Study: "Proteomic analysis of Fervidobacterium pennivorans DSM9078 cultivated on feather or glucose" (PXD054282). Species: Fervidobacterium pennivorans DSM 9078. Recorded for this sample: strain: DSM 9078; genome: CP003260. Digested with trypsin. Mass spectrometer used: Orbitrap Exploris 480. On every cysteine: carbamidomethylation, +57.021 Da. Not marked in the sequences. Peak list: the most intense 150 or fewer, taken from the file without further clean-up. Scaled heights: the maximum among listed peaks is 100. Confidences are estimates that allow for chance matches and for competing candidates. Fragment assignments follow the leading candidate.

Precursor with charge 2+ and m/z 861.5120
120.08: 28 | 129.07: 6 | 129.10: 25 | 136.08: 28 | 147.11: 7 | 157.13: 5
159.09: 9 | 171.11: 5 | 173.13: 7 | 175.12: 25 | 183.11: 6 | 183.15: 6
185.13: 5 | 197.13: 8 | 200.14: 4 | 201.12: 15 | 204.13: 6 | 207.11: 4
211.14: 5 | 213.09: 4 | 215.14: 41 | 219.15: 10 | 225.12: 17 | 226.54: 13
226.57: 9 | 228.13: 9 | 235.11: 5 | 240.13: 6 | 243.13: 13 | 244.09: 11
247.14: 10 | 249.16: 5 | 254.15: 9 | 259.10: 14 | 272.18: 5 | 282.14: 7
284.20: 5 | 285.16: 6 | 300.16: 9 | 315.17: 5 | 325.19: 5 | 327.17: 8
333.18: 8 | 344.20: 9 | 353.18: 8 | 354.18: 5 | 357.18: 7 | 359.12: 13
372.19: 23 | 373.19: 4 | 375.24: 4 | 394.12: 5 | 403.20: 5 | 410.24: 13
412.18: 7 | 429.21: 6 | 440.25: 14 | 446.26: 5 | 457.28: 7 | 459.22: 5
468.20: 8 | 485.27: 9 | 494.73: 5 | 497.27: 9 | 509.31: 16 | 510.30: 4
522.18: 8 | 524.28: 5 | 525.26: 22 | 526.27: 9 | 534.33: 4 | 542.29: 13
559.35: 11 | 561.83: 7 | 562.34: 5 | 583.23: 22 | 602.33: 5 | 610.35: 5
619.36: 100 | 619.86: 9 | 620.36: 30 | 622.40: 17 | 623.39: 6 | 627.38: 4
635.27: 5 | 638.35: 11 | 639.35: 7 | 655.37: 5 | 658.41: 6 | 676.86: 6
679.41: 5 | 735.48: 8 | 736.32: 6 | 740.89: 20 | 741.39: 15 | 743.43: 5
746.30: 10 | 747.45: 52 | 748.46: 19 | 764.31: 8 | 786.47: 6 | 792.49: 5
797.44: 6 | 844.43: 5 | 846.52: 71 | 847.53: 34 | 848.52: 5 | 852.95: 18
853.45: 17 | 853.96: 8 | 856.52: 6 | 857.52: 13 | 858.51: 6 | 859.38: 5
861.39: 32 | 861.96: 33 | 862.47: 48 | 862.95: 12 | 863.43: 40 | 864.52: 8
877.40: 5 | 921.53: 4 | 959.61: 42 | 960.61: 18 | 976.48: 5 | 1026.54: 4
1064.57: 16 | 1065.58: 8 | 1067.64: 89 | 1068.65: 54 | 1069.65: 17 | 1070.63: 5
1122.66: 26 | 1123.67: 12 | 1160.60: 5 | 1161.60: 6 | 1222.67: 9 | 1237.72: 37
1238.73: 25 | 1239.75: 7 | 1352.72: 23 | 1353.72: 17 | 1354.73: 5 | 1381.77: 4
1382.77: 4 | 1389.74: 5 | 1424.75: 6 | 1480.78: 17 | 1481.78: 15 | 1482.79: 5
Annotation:
- y1-H2O, 129.10
- y1, 147.11
- a2, 173.13
- b2-H2O, 183.11
- b2, 201.12
- y2, 204.13
- b3-H2O, 240.13
- y3-H2O, 315.17
- y3, 333.18
- a4, 344.20
- b4, 372.19
- y4, 446.26
- a5, 457.28
- b5, 485.27
- b6-H2O, 524.28
- b6-NH3, 525.26
- b6-NH3 isotope, 526.27
- y10++, 534.33
- b6, 542.29
- y5, 559.35
- a7, 627.38
- b7-NH3, 638.35
- b7-NH3 isotope, 639.35
- b7, 655.37
- y6, 658.41
- y7, 786.47
- y8, 857.52
- y8 isotope, 858.51
- y10, 1067.64
- y10 isotope, 1068.65
- y10 2nd isotope, 1069.65
Best match: LSGNIGIPIAQVLIEGK, 50%; alternatively LSGNIGIPIAQVLLEGK, 50%
The I/L forms fit the peaks equally well.